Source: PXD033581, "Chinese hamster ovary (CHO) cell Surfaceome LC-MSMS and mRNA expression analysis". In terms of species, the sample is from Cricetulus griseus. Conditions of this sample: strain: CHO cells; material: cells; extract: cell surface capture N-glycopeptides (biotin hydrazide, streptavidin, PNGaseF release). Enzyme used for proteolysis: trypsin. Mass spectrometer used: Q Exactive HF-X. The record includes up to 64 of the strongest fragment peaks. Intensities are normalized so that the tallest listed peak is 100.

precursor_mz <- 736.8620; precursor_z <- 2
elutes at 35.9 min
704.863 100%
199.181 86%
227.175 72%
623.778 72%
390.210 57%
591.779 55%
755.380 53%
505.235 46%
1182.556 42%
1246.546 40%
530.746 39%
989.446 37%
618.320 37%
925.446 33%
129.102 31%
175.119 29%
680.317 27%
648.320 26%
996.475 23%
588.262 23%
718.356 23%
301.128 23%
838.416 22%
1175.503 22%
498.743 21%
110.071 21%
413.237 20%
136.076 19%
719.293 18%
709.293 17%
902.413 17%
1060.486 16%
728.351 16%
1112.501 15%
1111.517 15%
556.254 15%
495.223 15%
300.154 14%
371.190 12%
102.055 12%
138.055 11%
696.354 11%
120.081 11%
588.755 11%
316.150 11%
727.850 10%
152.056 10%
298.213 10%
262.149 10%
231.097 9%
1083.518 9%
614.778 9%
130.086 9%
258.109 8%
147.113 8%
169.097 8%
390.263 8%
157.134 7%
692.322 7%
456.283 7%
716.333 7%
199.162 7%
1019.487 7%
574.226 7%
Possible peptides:
#1 LLADASM(+15.99)HLN(+0.98)QSR (confidence 99%)
Mods: oxidation on M7 and deamidation on N10
Formula: C60H101N19O22S
Observed mass: 1471.709 Da
Residues the ladder does not order: none
Fragment ions:
immonium H: 110.07
y(1): 175.12
a(2): 199.18
b(2): 227.18
internal-ADA: 258.11
y(2): 262.15
b(3): 298.21
internal-LAD: 300.15
internal-LADA: 371.19
y(3): 390.21
b(4): 413.24
y(8)++: 495.22
y(9)-CH4SO++: 498.74
y(4): 505.24
y(9)++: 530.75
y(10)++: 588.26
y(11)-CH4SO++: 591.78
y(11)-H2O++: 614.78
y(5): 618.32
y(11)++: 623.78
y(12)-CH4SO++: 648.32
y(12)++: 680.32
parent-CH4SO++: 704.86
parent-H2O++: 727.85
parent-NH3++: 728.35
y(6): 755.38
y(7)-CH4SO: 838.42
y(7): 902.41
y(8)-CH4SO: 925.45
y(8): 989.45
y(9): 1060.49
b(10): 1083.52
y(10)-CH4SO: 1111.52
y(10): 1175.50
y(11)-CH4SO: 1182.56
y(11): 1246.55